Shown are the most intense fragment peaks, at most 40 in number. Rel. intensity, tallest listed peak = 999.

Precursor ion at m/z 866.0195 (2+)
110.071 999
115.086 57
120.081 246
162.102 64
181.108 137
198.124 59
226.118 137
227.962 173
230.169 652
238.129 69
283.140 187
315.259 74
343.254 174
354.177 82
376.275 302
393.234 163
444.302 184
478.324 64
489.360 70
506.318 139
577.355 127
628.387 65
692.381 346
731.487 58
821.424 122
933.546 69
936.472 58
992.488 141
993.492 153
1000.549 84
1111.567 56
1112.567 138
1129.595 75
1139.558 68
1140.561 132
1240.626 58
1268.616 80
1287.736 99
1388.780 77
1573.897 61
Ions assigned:
230.169	whole tag
376.275	y1
444.302	b2
343.254	b1
1287.736	y10
1000.549	b8
1388.780	y11
1129.595	b9
315.259	a1
489.360	y2
933.546	y6
628.387	b4
731.487	y4
Interpretation: [+229.1629]-LTPSAVSDELIK[+229.1629], confident
PTMs: a TMT 6/10/11-plex tag on the N-terminus and a TMT 6/10/11-plex tag on K12 | Monoisotopic mass: 1730.0231 Da | Precursor mass error: +0.8 ppm | Cleavages seen: 8 of 11 | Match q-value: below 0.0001 | Protein: Translation initiation factor eIF2B subunit alpha (eIF2Balpha, Q9VAD4) | Taxon: Drosophila melanogaster | Residues whose order the peaks leave open: P3-S4, A5-V6, S7-D8

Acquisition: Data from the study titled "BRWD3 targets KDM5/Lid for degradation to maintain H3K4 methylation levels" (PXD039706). Species: Drosophila melanogaster. Experimental condition: material: embryos; time: 18-24 h after egg laying; extract: anti-HA immunoprecipitation; mixed conditions: BRWD3-HA IP and Oregon-R control IP, 3 replicates each. The sample was digested using trypsin. Acquired on Orbitrap Fusion with HCD.